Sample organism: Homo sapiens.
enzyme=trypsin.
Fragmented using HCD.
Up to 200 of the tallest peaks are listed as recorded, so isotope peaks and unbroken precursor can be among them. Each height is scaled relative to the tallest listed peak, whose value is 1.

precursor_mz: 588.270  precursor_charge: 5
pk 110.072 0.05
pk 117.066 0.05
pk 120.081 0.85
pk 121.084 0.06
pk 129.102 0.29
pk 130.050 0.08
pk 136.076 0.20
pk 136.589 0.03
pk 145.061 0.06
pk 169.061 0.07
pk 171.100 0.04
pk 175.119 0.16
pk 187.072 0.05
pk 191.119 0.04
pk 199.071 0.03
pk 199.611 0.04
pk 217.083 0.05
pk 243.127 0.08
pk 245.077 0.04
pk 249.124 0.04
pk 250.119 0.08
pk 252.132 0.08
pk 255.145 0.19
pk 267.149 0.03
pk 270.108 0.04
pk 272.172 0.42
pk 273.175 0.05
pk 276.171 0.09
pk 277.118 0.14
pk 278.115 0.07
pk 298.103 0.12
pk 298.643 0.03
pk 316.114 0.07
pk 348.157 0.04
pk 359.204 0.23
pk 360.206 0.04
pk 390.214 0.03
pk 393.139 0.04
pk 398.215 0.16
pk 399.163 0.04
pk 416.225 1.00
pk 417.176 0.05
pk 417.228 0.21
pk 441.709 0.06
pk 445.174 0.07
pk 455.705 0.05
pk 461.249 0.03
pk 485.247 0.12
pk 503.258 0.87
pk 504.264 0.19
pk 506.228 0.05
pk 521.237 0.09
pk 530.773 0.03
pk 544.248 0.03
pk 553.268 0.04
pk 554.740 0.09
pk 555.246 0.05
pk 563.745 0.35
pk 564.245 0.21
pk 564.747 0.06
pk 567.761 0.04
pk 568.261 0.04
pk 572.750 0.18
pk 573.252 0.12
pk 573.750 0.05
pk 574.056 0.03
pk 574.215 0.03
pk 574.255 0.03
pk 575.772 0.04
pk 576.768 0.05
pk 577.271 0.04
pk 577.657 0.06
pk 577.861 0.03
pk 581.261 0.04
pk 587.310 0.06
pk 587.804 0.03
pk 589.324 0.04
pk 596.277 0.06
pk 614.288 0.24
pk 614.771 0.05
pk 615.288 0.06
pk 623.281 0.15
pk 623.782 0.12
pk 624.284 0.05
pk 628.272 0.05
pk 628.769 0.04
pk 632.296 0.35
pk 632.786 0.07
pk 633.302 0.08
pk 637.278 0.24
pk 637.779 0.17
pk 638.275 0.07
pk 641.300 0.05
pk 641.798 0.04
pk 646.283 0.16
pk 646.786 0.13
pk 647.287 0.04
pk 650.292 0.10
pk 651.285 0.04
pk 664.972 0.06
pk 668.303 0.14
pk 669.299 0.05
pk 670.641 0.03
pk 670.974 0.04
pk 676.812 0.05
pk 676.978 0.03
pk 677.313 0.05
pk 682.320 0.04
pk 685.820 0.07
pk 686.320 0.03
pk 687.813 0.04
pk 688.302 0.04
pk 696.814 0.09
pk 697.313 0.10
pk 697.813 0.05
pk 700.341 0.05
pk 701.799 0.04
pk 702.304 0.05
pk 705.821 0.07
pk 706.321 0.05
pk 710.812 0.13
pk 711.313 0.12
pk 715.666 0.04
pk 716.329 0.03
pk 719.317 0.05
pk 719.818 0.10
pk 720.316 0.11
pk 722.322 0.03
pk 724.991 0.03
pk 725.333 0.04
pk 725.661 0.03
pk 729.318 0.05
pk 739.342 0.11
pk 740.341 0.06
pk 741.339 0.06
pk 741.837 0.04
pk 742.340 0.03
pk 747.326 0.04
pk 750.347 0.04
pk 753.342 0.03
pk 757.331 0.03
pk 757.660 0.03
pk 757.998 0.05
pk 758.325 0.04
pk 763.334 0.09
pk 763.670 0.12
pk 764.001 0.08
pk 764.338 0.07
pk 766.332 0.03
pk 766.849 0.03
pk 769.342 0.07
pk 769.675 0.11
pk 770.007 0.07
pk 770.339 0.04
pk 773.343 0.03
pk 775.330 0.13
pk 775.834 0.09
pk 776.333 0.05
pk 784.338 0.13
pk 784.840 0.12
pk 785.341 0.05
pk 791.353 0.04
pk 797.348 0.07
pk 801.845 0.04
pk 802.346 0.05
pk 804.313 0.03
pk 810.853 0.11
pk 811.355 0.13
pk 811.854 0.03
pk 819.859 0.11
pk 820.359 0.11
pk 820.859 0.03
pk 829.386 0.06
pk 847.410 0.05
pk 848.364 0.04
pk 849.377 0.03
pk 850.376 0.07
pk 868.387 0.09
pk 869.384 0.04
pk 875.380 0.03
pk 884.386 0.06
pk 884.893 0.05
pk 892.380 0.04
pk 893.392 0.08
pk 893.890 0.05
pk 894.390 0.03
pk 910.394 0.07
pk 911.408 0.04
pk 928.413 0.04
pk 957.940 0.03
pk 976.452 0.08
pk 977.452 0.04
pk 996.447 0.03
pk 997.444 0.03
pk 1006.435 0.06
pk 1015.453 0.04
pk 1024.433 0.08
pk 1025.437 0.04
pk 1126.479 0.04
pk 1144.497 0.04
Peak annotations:
175.119 y1
272.172 y2
136.589 y2²⁺
359.204 y3
416.225 y4
503.258 y5
252.132 y5²⁺
632.296 y6
747.326 y7
910.394 y8
1024.433 y9
576.768 y10²⁺
685.820 y12²⁺
750.347 y13²⁺
670.641 y17³⁺
187.072 b2
316.114 b3
720.316 b6
791.353 b7
928.413 b8
1144.497 b10
572.750 b10²⁺
646.283 b11²⁺
719.818 b12²⁺
784.338 b13²⁺
819.859 b14²⁺
893.392 b15²⁺
769.342 b19³⁺
255.145 y2-NH3
171.100 y3-H2O²⁺
398.215 y4-H2O
199.611 y4-H2O²⁺
485.247 y5-H2O
243.127 y5-H2O²⁺
614.288 y6-H2O
729.318 y7-H2O
892.380 y8-H2O
567.761 y10-H2O²⁺
568.261 y10-NH3²⁺
641.300 y11-H2O²⁺
676.812 y12-H2O²⁺
741.339 y13-H2O²⁺
996.447 y17-H2O²⁺
169.061 b2-H2O
298.103 b3-H2O
445.174 b4-H2O
574.215 b5-H2O
702.304 b6-H2O
773.343 b7-H2O
506.228 b9-H2O²⁺
1126.479 b10-H2O
563.745 b10-H2O²⁺
637.278 b11-H2O²⁺
710.812 b12-H2O²⁺
775.330 b13-H2O²⁺
810.853 b14-H2O²⁺
884.386 b15-H2O²⁺
117.066 int SG-CO
145.061 int SG
199.071 int TD-H2O
217.083 int TD
245.077 int DE
249.124 int EF-CO
250.119 int NY-CO
276.171 int FK
277.118 int EF
278.115 int NY
348.157 int FEA
390.214 int FKN
393.139 int NYD
461.249 int AFKN
521.237 int KNYD
110.072 H immonium
120.081 F immonium
136.076 Y immonium
121.084 F immonium M+1
273.175 y2 M+1
360.206 y3 M+1
417.228 y4 M+1
504.264 y5 M+1
564.245 b10-H2O²⁺ M+1
564.747 b10-H2O²⁺ M+2
573.252 b10²⁺ M+1
573.750 b10²⁺ M+2
574.255 b10²⁺ M+3
577.271 y10²⁺ M+1
615.288 y6-H2O M+1
633.302 y6 M+1
637.779 b11-H2O²⁺ M+1
638.275 b11-H2O²⁺ M+2
641.798 y11-H2O²⁺ M+1
646.786 b11²⁺ M+1
647.287 b11²⁺ M+2
670.974 y17³⁺ M+1
677.313 y12-H2O²⁺ M+1
686.320 y12²⁺ M+1
711.313 b12-H2O²⁺ M+1
741.837 y13-H2O²⁺ M+1
742.340 y13-H2O²⁺ M+2
769.675 b19³⁺ M+1
770.007 b19³⁺ M+2
770.339 b19³⁺ M+3
775.834 b13-H2O²⁺ M+1
776.333 b13-H2O²⁺ M+2
784.840 b13²⁺ M+1
785.341 b13²⁺ M+2
811.355 b14-H2O²⁺ M+1
811.854 b14-H2O²⁺ M+2
820.359 b14²⁺ M+1
820.859 b14²⁺ M+2
884.893 b15-H2O²⁺ M+1
893.890 b15²⁺ M+1
894.390 b15²⁺ M+2
1025.437 y9 M+1
Proposed peptides: {"EGEFEKAHTDFFEAFKNYDESGSPR": "90%"}
Modified residues: none | Calculated mass: 2936.2889 Da | Bonds covered: 20 of 24 | Organism: Homo sapiens | Neutral mass: 2936.314 Da